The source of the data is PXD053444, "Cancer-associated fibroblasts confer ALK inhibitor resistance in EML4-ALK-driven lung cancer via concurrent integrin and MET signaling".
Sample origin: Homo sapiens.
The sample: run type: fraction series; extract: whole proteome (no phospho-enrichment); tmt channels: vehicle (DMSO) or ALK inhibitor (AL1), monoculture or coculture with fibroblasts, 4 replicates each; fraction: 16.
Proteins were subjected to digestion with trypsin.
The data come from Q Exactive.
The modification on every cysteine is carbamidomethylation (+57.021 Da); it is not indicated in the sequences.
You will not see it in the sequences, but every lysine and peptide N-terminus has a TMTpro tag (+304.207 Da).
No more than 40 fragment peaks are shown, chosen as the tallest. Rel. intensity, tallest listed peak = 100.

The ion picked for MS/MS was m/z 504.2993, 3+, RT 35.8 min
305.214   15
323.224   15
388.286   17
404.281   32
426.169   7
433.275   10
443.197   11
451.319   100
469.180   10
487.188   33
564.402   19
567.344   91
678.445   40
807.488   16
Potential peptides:
1) VYHENIK [0.99]
Modifications: only the fixed ones
Theoretical neutral mass: 1509.8801 Da
Matched intensity: 75%
Bonds covered: 6 of 6
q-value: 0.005
Protein match: Nuclear receptor corepressor 1 (NCOR1, O75376)
Residues: 274-280
Species: Homo sapiens
Measured neutral mass: 1509.876 Da
Fragment matches: intact tag at 305.214; b1 at 404.281; y1 at 451.319; y2 at 564.402; b2 at 567.344; y3 at 678.445; y4 at 807.488